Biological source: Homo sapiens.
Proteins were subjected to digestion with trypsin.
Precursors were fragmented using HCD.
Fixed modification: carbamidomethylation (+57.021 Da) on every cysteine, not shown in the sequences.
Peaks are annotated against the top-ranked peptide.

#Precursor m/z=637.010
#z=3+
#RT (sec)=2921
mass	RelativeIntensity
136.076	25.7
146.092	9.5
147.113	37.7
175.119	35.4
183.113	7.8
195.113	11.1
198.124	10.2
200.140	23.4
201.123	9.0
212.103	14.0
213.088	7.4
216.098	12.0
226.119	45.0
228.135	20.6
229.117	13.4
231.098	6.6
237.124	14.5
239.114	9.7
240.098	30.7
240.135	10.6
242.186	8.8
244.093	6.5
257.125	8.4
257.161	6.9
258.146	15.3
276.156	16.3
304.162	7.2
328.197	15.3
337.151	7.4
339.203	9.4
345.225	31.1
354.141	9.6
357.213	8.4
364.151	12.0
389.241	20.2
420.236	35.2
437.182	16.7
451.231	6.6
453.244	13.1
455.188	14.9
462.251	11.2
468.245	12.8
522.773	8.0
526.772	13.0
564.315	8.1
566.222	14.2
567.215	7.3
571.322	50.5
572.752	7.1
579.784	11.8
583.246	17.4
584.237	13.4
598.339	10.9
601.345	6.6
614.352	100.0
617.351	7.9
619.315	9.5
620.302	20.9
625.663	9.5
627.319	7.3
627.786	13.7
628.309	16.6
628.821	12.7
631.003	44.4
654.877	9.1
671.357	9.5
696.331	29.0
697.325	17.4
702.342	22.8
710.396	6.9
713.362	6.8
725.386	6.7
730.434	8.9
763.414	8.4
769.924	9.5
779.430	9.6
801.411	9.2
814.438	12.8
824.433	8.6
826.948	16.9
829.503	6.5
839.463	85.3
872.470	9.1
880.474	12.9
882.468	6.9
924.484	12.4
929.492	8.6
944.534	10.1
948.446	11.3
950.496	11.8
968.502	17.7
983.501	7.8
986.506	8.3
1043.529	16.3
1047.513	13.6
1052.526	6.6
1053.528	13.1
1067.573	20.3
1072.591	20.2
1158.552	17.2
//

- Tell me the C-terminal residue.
  K = lysine.

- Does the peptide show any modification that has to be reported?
  None to report.

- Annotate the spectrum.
  147.11	y1 +K
276.16	y2 +E
389.24	y3 +I
614.35	y5 +PQ
839.46	y7 +PQ
420.24	y7++
968.50	y8 +E
1067.57	y9 +V
598.34	y10++ +K
654.88	y11++ +L
769.92	y13++ +TE
826.95	y14++ +N
257.13	b2 +QQ
258.15	y2-H2O
725.39	y6-NH3
950.50	y8-H2O
710.40	y12-H2O++
882.47	y15-NH3++
239.11	b2-H2O
240.10	b2-NH3
354.14	b3-NH3
455.19	b4-NH3
583.25	b5-H2O
584.24	b5-NH3
696.33	b6-H2O
824.43	b7-H2O
924.48	b8-NH3
462.25	b8-H2O++
1053.53	b9-NH3
526.77	b9-H2O++
631.00	parent-H2O+++
198.12	int(PQ-CO)
201.12	int(VE-CO)
213.09	int(TE-H2O)
216.10	int(NT)
226.12	int(PQ)
229.12	int(VE)
231.10	int(TE)
242.19	int(LK)
339.20	int(PQI)
357.21	int(KVE)
451.23	int(PQPQ)
468.25	int(PQIE)
564.32	int(PQPQI)

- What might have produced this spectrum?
  QQNTELKVEPQPQIEK - firm, 99%

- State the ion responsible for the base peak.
  The identity of the m/z 614.352 peak is y5: the last 5 residues (PQIEK), charge 1+.

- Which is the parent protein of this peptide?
  Hemogen (HEMGN, Q9BXL5), residues 79 to 94.

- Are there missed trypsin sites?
  Cleavage did not occur after K7; the total is 1.